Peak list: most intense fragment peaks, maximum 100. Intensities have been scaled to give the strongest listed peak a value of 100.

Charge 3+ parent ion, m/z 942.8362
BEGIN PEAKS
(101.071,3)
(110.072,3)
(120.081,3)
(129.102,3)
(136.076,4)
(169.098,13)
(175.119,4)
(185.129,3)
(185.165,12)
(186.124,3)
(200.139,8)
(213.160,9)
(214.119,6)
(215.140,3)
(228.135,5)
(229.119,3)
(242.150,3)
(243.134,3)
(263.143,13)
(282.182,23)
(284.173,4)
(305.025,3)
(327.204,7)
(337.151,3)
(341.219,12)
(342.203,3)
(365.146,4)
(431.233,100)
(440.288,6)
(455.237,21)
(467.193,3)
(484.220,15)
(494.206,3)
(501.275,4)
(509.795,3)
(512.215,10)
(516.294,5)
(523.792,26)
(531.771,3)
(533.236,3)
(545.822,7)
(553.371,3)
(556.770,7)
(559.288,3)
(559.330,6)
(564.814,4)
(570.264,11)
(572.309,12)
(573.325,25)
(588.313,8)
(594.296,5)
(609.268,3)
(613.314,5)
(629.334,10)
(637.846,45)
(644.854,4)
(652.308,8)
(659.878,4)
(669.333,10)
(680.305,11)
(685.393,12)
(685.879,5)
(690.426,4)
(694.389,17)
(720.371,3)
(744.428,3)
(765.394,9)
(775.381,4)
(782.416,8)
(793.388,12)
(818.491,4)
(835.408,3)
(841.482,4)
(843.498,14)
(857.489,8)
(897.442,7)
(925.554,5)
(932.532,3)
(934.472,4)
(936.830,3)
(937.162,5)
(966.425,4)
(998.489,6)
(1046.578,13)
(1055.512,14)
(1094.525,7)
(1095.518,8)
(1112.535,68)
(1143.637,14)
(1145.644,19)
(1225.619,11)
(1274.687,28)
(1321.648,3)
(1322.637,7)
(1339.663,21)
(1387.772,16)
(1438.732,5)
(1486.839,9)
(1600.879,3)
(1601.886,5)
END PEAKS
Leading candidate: VLQVLHQNNVELVNIGGTDIVDGNHK selected as M+1 (90%)
PTMs: none | Molecular formula: C122H201N37O40 | Share of listed intensity explained: 62% | Bonds covered: 22 of 25 | Protein: Utrophin (UTRN, P46939) | Location: 96-121 | Taxon: Homo sapiens | Measured neutral mass: 2825.487 Da (M+1 peak)
Peak labels: 101.07 is immonium Q; 110.07 is immonium H; 129.10 is y1-H2O; 185.17 is a2; 186.12 is int(NV-CO); 200.14 is int(QV-CO); 213.16 is b2; 214.12 is int(NV); 215.14 is int(EL-CO); 228.14 is int(QV); 229.12 is int(VE); 242.15 is int(LQ); 243.13 is int(EL); 284.17 is y2; 327.20 is int(LVN); 341.22 is b3; 342.20 is int(VEL); 440.29 is b4; 455.24 is y4; 523.79 is b9++; 553.37 is b5; 556.77 is y11++; 564.81 is b10-NH3++; 570.26 is y5; 573.33 is b10++; 613.31 is y12++; 629.33 is b11-NH3++; 637.85 is b11++; 652.31 is y6-NH3; 669.33 is y6; 685.88 is b12-NH3++; 690.43 is b6; 694.39 is b12++; 765.39 is y7-NH3; 782.42 is y7; 818.49 is b7; 857.49 is b15++; 897.44 is y8; 932.53 is b8; 936.83 is parent-NH3+++; 937.16 is parent-NH3+++ isotope; 998.49 is y9; 1046.58 is b9; 1055.51 is y10; 1094.53 is y11-H2O; 1095.52 is y11-NH3; 1112.54 is y11; 1145.64 is b10; 1225.62 is y12; 1274.69 is b11; 1321.65 is y13-H2O; 1322.64 is y13-NH3; 1339.66 is y13; 1387.77 is b12; 1438.73 is y14; 1486.84 is b13; 1600.88 is b14; 1601.89 is b14 isotope

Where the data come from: Origin (species): Homo sapiens. Sample conditions: material: kidney tissue; method: LC-MS/MS, Q Exactive HF. The proteins underwent trypsin digestion. Peptides were fragmented with HCD.